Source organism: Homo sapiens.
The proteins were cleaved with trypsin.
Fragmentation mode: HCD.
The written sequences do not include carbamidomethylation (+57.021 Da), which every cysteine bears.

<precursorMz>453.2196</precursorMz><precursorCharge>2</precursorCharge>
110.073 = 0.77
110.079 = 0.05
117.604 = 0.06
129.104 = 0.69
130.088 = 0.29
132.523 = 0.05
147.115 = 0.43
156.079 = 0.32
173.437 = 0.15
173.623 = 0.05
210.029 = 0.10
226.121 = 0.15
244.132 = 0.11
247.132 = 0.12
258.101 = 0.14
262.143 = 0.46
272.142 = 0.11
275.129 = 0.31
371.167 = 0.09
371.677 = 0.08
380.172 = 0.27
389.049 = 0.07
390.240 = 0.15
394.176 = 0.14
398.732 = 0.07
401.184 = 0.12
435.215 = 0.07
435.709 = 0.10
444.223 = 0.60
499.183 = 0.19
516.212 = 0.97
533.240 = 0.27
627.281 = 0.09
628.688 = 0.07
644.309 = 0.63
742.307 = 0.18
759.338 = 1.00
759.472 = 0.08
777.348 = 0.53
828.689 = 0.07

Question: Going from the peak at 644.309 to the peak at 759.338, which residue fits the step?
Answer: The peaks are 115.029 apart, matching aspartate (D) with residue mass 115.027.

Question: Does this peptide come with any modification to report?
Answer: No, there is none to report.

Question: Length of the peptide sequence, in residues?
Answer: Length: 7 residues.

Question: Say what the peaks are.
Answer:
mz,ion
129.10,y1-H2O
130.09,y1-NH3
147.12,y1
244.13,y2-H2O
262.14,y2
272.14,b2
371.17,b6-H2O 2+
380.17,b6 2+
390.24,y3
401.18,b3
444.22,precursor-H2O 2+
499.18,b4-NH3
516.21,b4
627.28,b5-NH3
644.31,b5
742.31,b6-NH3
759.34,b6

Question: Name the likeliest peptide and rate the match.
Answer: RDEDKDK 0.90

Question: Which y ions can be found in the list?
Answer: y1, y2 and y3.